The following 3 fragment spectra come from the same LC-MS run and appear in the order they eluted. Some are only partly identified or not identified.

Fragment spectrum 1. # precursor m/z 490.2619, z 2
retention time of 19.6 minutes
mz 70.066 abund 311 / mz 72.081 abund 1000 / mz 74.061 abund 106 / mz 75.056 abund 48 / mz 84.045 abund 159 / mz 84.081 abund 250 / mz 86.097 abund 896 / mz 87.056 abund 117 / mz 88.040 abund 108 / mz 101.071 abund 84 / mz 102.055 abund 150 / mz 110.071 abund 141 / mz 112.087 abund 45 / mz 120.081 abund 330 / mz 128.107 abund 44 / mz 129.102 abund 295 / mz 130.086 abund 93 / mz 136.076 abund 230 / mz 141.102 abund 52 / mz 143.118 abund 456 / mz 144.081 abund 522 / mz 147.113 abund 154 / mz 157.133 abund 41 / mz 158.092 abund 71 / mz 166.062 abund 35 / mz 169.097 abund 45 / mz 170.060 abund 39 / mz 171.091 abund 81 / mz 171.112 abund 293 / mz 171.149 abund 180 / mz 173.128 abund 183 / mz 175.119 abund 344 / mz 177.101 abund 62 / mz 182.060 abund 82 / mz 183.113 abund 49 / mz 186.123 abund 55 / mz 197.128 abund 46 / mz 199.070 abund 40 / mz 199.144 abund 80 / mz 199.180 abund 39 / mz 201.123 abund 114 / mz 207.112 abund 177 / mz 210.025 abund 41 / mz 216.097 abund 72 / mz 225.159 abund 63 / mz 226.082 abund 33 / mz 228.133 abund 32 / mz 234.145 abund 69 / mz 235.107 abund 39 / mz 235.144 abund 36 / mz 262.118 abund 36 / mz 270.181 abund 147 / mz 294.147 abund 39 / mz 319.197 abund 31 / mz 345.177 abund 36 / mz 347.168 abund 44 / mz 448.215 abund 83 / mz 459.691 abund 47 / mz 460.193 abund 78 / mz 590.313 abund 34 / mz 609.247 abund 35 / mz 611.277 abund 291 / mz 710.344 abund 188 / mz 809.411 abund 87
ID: GIVVYTGDR
ID confidence: fair
Peak identities: 72.081 (imm V) | 74.061 (imm T) | 86.097 (imm L/I) | 88.040 (imm D) | 112.087 (imm R-NH3) | 136.076 (imm Y) | 143.118 (a2) | 158.092 (y1-NH3) | 171.112 (b2) | 171.149 (VV-CO internal) | 175.119 (y1) | 199.144 (VV internal) | 216.097 (y4-NH3++) | 270.181 (b3) | 347.168 (y3) | 448.215 (y4) | 611.277 (y5) | 710.344 (y6) | 809.411 (y7)

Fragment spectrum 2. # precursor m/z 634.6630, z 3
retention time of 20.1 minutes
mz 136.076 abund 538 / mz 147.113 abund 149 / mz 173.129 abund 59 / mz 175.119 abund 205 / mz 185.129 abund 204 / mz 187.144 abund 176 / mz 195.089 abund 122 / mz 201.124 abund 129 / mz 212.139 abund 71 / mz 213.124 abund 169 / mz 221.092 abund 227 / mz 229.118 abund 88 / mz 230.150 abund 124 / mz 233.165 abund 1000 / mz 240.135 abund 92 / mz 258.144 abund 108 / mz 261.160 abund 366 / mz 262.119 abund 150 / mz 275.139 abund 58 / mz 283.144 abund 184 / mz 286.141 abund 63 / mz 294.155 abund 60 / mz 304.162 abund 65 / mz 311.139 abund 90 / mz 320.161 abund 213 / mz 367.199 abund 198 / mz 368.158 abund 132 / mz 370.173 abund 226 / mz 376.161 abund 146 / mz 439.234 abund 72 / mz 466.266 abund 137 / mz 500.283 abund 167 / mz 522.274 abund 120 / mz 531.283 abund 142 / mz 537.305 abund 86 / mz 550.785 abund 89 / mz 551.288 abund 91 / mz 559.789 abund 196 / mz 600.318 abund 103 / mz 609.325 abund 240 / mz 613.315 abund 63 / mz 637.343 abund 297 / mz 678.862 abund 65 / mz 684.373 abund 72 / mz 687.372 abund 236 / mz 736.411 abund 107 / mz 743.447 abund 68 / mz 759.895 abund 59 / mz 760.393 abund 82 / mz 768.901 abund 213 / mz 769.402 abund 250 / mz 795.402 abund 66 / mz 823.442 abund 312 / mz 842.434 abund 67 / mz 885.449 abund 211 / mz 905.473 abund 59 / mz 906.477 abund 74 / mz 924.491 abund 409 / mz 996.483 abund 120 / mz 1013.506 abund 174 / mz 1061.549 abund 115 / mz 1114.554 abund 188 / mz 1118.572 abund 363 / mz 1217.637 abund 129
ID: unidentified

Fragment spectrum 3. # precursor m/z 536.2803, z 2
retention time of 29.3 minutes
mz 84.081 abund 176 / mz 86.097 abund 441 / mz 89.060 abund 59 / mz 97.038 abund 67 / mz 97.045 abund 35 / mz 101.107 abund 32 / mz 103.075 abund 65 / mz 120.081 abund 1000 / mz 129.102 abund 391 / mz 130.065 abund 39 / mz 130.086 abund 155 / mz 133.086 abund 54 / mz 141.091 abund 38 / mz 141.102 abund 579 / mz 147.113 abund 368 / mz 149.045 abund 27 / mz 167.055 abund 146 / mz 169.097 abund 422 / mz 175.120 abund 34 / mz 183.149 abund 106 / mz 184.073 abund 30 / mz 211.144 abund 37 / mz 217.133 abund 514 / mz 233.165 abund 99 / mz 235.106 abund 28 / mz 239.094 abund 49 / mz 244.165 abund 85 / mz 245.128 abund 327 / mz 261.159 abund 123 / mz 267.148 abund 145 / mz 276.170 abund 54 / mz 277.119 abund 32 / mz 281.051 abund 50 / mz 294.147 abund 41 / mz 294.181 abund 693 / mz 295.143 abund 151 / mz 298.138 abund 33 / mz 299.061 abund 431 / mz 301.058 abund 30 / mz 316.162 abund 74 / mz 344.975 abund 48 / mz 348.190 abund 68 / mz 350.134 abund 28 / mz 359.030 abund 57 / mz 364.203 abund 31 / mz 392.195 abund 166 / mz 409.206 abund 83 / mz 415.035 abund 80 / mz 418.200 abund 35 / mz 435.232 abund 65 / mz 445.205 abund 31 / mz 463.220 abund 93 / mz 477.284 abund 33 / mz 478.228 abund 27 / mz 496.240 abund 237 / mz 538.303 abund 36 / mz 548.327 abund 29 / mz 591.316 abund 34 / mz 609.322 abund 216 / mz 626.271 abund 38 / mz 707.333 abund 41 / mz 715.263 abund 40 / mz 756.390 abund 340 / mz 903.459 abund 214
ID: APFFLSDFK
ID confidence: firm
Chemical formula: C54H74N10O13
Peak identities: 84.081 (imm K-NH3) | 86.097 (imm L/I) | 101.107 (imm K) | 120.081 (imm F) | 129.102 (y1-H2O) | 130.086 (y1-NH3) | 141.102 (a2) | 147.113 (y1) | 169.097 (b2) | 217.133 (PF-CO internal) | 233.165 (FL-CO internal) | 245.128 (PF internal) | 261.159 (FL internal) | 267.148 (FF-CO internal) | 276.170 (y2-H2O) | 294.181 (y2) | 295.143 (FF internal) | 316.162 (b3) | 348.190 (FLS internal) | 350.134 (SDF internal) | 392.195 (PFF internal) | 409.206 (y3) | 463.220 (FLSD internal) | 478.228 (y4-H2O) | 496.240 (y4) | 591.316 (y5-H2O) | 609.322 (y5) | 756.390 (y6) | 903.459 (y7)

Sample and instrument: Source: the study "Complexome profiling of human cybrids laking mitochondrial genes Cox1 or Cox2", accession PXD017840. organism=Homo sapiens. Sample details: run type: fraction series; strain: 143B osteosarcoma-derived cybrid; genotype: lacking mitochondrial MT-CO2 (Cox2); extract: blue-native gel slice, in-gel tryptic digest; fraction: 31. Digestion protease: trypsin. Setup: Q Exactive, HCD.